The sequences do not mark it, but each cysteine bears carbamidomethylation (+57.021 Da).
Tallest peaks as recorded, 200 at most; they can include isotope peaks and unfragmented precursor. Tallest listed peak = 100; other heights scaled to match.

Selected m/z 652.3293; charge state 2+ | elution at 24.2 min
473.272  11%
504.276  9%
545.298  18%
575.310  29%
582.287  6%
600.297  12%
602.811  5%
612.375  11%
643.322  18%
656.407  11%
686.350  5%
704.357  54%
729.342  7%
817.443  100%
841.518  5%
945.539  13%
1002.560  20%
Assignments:
- 504.28: y4
- 575.31: y5 +A
- 704.36: y6 +E
- 817.44: y7 +L
- 945.54: y8 +K
- 473.27: y8++
- 1002.56: y9 +G
- 545.30: y10++ +S
- 602.81: y11++ +D
- 600.30: b6
- 729.34: b7 +E
- 686.35: y6-H2O
- 582.29: b6-H2O
- 643.32: parent-H2O++
Candidate peptides:
  [Acetyl]-GDSGKLEATIDR (confident, 99%)
Formula: C53H90N16O22 | Error: +1.9 ppm | Cleavages seen: 8 of 11 | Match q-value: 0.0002 | Residues whose order the peaks leave open: T9-R12

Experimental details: Sample organism: Arabidopsis thaliana. Sample conditions: material: rosette leaf, StrepTactin affinity eluate. Proteins were proteolysed with trypsin. The measurements were made on Q Exactive.